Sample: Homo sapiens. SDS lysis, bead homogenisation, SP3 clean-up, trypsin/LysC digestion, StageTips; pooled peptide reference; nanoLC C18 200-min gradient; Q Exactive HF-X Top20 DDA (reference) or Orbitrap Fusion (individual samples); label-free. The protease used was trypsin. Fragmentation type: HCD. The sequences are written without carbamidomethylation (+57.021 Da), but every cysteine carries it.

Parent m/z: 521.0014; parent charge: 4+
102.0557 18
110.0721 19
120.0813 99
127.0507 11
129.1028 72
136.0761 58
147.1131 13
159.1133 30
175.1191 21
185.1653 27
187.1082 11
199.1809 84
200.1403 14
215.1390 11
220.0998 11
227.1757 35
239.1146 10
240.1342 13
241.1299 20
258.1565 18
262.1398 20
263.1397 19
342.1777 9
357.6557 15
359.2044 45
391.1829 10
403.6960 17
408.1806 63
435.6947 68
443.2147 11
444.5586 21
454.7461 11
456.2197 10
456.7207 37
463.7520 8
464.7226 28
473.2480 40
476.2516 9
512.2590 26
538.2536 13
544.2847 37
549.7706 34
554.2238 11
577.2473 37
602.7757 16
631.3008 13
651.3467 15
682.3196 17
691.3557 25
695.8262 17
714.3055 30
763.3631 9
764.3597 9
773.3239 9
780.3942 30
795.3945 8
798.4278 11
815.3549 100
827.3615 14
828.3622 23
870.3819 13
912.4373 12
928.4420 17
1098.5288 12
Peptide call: SVPHAHPATAEYEFANPSR
Confidence: very likely, 90%
Runners-up: -
Modifications: none | Calculated mass: 2079.9763 Da | Intensity explained: 32% | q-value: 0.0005 | Species: Homo sapiens | Order taken from the database: S1-V2, P3-E11, P17-S18
Assignments:
  175.1191 y1 +R
  359.2044 y3 +PS
  473.2480 y4 +N
  544.2847 y5 +A
  691.3557 y6 +F
  187.1082 b2 +SV
  1098.5288 b11
  549.7706 b11^2
  631.3008 b12^2 +Y
  695.8262 b13^2 +E
  342.1777 y3-NH3
  456.2197 y4-NH3
  159.1133 a2
  443.2147 internal PHAH
  102.0557 immonium E
  110.0721 immonium H
  120.0813 immonium F
  136.0761 immonium Y